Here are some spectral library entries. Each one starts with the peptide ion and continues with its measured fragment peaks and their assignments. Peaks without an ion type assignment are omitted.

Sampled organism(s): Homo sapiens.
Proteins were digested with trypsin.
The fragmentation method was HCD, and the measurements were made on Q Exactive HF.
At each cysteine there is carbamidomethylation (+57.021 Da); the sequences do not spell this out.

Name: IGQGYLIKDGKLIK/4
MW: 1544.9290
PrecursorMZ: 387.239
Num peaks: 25
129.1025 100 y1-H2O
130.0866 20 y1-NH3
136.0758 40 Y immonium
147.1129 39 y1
171.1125 12 b2
186.0874 19 internal-GQ
193.0981 29 internal-GY-CO
221.0914 12 internal-GY
242.1857 18 y2-H2O
260.1973 15 y2
279.7029 24 y5²⁺
334.1770 22 internal-GYL
373.2843 12 y3
392.7523 14 y7-NH3²⁺
401.2625 18 y7²⁺
429.2491 10 internal-KDGK
457.8046 10 y8²⁺
458.3030 12 y8²⁺ M+1
514.3428 11 y9²⁺
558.4004 15 y5
624.3875 53 y11²⁺
655.4147 14 y6-H2O
673.4238 34 y6
679.9069 29 y12-NH3²⁺
801.5276 34 y7
Confidence: 0.99

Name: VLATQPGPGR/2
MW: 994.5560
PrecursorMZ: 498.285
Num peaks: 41
70.0659 4 P immonium
72.0815 27 V immonium
74.0609 2 T immonium
84.0453 2 Q-NH3 immonium
86.0971 31 L/I immonium
101.0714 8 Q immonium
145.0978 2 internal-AT-CO
155.0815 5 internal-PG
157.1338 3 internal-LA-CO
173.0916 5 internal-AT
175.1186 3 y1
185.1280 3 internal-LA
185.1650 71 a2
212.1024 3 internal-GPG
213.1597 59 b2
230.1129 9 internal-TQ
242.1383 2 y5²⁺
268.1660 3 internal-LAT-H2O
283.1400 7 internal-QPG
284.1964 12 b3
286.1763 3 internal-LAT
301.1497 3 internal-ATQ
329.1866 3 y3
367.2325 5 b4-H2O
369.1851 2 y4-NH3
383.2049 7 y8-H2O²⁺
385.2427 4 b4
386.2122 6 y4
414.2334 2 internal-LATQ
439.7450 3 y9-H2O²⁺
466.2413 5 y5-NH3
483.2672 100 y5
495.2891 2 b5-H2O
513.2943 2 b5
594.3021 6 y6-NH3
611.3273 11 y6
712.3741 27 y7
765.3960 4 y8-H2O
766.3901 3 y8-NH3
783.4104 65 y8
896.4894 6 y9
Confidence: 0.99

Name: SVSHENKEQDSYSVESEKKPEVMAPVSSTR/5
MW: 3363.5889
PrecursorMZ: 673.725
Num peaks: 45
314.6743 2 y6-H2O²⁺
323.6796 71 y6²⁺
326.1713 4 internal-PEV
359.1983 7 y7²⁺
363.1992 5 y3
450.2309 57 y4
520.2409 2 b9²⁺
540.2408 5 b5
549.2992 26 y5
577.7582 5 b10²⁺
612.7686 2 b11-NH3²⁺
621.2759 3 b11²⁺
629.3276 3 y6-NH3
646.3528 100 y6
654.2894 5 b6
693.7992 4 b12-H2O²⁺
694.3015 4 b12-NH3²⁺
702.8069 9 b12²⁺
717.3911 19 y7
737.3211 12 b13-H2O²⁺
746.3223 13 b13²⁺
782.3696 3 b7
786.8483 6 b14-H2O²⁺
795.8583 9 b14²⁺
806.7048 2 b21³⁺
807.0406 4 b21³⁺ M+1
823.4250 3 y15²⁺
839.7294 3 b22³⁺
848.4325 9 y8
860.3796 7 b15²⁺
883.4071 2 b23³⁺
887.9487 2 y16²⁺
893.4073 2 b8-H2O
894.8836 2 b16-H2O²⁺
907.0898 2 b24³⁺
907.4208 5 b24³⁺ M+1
911.4308 2 b8
929.4727 3 y9-H2O
968.4177 2 b17²⁺
1039.4806 2 b9
1058.5151 2 y10-H2O
1097.5337 2 y20-NH3²⁺
1154.5022 3 b10
1173.5841 4 y11
1241.5273 2 b11
Confidence: 0.99

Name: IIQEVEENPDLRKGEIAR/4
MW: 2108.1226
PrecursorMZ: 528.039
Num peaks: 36
175.1192 17 y1
199.1805 70 a2
201.1233 11 internal-EV-CO
212.1033 4 internal-NP
213.0866 9 internal-PD
227.1753 19 b2
229.1193 10 internal-EV
230.1127 11 internal-QE-CO
240.0981 8 internal-QE-H2O
241.0820 15 internal-EE-H2O
242.1490 10 internal-IQ
258.1086 18 internal-QE
259.0928 4 internal-EE
314.8660 5 y8³⁺
355.2328 6 b3
357.1751 4 internal-QEV
359.2397 6 y3
371.1902 6 internal-IQE
385.5592 24 y10³⁺
471.7956 100 y8²⁺
484.2739 9 b4
542.6226 6 y14³⁺
545.3052 6 y5
568.8251 6 y10-H2O²⁺
577.8353 75 y10²⁺
626.3392 12 y11-NH3²⁺
634.8574 38 y11²⁺
690.3654 7 y12-H2O²⁺
690.8624 11 y12-NH3²⁺
699.3773 41 y12²⁺
754.8911 11 y13-H2O²⁺
755.3922 16 y13-NH3²⁺
763.9014 55 y13²⁺
813.4313 36 y14²⁺
877.9572 17 y15²⁺
933.4745 5 y16-NH3²⁺
Confidence: 0.99